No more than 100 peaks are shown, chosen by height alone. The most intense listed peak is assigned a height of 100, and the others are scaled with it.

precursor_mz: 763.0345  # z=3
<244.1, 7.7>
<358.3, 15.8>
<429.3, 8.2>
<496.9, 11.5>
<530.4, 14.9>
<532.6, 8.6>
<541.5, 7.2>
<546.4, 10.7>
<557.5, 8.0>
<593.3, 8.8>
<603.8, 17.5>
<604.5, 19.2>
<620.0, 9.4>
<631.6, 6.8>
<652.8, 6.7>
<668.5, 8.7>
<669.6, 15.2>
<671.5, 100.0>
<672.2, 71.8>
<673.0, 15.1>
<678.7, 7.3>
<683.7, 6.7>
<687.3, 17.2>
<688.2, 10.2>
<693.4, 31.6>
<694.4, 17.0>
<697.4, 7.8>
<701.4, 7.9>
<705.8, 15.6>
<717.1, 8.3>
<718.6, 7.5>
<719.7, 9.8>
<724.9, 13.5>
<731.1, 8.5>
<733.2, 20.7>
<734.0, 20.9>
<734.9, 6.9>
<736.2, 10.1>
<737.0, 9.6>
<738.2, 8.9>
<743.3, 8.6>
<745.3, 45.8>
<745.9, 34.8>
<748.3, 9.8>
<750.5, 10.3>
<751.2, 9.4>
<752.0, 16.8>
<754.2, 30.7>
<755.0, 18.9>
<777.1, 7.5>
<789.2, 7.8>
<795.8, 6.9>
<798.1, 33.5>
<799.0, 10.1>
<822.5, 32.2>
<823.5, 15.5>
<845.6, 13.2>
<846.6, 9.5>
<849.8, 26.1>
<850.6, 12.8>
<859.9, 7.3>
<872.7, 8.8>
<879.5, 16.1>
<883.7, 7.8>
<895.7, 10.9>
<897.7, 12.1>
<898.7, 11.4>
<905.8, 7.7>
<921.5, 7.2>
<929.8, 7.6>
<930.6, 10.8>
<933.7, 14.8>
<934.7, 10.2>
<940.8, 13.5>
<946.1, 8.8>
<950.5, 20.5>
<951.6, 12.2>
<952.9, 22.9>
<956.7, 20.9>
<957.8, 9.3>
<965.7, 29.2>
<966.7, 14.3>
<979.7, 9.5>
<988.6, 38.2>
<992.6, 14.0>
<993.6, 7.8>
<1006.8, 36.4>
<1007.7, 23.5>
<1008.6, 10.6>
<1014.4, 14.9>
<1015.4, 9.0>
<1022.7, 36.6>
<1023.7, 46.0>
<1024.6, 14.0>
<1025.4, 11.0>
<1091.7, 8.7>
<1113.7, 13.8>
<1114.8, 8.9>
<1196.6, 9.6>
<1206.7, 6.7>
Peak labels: [(244.1, "y2 +PK"), (358.3, "y3 +N"), (429.3, "y4 +A"), (530.4, "y5 +T"), (693.4, "y6 +Y"), (950.5, "y8 +QE"), (541.5, "y9(2+) +M"), (1196.6, "y10 +D"), (1023.7, "y18(2+)"), (992.6, "b9"), (496.9, "b9(2+)"), (1091.7, "b10 +V"), (546.4, "b10(2+)"), (1206.7, "b11 +D"), (603.8, "b11(2+)"), (669.6, "b12(2+) +M"), (798.1, "b14(2+) +QE"), (879.5, "b15(2+) +Y"), (965.7, "b17(2+) +TA"), (1022.7, "b18(2+) +N"), (789.2, "b14-18(2+)"), (822.5, "y7 or b7"), (694.4, "y6 isotope"), (951.6, "y8 isotope"), (993.6, "b9 isotope")]
Best hit: LQSQIDHAVVDMQEYTANPK
How sure: very high, 99%
Formula: C98H155N27O34S

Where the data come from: Origin (species): Chlamydomonas reinhardtii. The sample: run type: fraction series; strain: UTEX 2337 (cell wall-less); material: whole cells; extract: nuclear extract (CelLytic PN kit); method: size exclusion fractionation (BioSep-SEC-s4000), Orbitrap Fusion; fraction: 34. The sample was digested using trypsin. The fragment scans are low resolution (about ±0.5 m/z).